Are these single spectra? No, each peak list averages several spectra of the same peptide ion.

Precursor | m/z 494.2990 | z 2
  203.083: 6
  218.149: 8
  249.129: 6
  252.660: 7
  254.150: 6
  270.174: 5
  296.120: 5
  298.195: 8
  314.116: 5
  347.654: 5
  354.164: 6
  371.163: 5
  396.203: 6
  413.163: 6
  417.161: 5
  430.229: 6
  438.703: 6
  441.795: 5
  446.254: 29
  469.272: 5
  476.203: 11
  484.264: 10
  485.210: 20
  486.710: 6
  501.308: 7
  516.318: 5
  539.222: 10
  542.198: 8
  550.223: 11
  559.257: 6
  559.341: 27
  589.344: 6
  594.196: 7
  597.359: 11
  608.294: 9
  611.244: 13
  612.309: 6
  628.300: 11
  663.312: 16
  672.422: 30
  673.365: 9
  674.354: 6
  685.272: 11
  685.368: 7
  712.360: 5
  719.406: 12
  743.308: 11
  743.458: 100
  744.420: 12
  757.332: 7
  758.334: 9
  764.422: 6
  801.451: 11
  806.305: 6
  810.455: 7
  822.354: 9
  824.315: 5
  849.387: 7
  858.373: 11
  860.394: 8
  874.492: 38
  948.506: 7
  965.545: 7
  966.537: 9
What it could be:
#1 LMALILDAK (prob. 99%)
Elemental formula: C45H82N10O12S
Share of listed intensity explained: 34%
Residues the ladder does not order: L6-D7, A8-K9
Fragment matches: y7 = 743.458 | y8 = 874.492 | y6 = 672.422 | y4 = 446.254 | y5 = 559.341 | y2 = 218.149

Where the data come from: The biological source of the sample is Zea mays. Fragmentation method: CID.